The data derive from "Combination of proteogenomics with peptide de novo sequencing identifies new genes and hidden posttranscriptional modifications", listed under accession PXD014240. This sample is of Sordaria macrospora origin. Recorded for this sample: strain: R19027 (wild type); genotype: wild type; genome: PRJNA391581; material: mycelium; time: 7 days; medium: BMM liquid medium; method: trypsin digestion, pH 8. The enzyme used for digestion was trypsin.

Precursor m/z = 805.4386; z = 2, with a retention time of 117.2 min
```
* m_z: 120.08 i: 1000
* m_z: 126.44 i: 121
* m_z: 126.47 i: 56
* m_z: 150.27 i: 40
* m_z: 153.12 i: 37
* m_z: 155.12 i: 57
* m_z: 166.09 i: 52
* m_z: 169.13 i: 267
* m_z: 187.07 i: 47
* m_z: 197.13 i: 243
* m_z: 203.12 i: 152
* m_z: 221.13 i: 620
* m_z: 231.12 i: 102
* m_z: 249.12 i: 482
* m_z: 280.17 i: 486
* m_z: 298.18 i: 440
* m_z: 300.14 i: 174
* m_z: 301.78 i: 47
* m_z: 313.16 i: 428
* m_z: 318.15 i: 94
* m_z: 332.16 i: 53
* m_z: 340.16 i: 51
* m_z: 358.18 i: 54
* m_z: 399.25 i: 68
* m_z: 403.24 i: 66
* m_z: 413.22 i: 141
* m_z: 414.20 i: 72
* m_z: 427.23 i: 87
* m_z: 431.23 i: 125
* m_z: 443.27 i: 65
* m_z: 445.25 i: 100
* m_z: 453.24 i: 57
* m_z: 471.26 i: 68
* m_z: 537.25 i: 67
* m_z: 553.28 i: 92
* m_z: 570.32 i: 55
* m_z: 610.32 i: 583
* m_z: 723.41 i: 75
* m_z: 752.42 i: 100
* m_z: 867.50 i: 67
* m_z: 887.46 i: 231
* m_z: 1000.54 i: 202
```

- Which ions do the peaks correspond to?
  166.09,y1
313.16,y2
414.20,y3
610.32,y5
723.41,y6
231.12,b2
318.15,b3
431.23,b4
887.46,b9
1000.54,b10
300.14,b3-H2O
413.22,b4-H2O
203.12,a2
403.24,a4
169.13,int(PV-CO)
197.13,int(PV)
221.13,int(TF-CO)
249.12,int(TF)
280.17,int(PVT-H2O)
298.18,int(PVT)
332.16,int(MSI)
445.25,int(PVTF)
120.08,F immonium

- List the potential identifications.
  #1 VMSIVSAAQIPVTFF (prob. 99%)

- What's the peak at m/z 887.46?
  The signal at m/z 887.46 is annotated b9: the first 9 residues (VMSIVSAAQ), charge 1+.

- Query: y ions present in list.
  y1, y2, y3, y5 and y6.

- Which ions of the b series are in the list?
  b2, b3, b4, b9 and b10.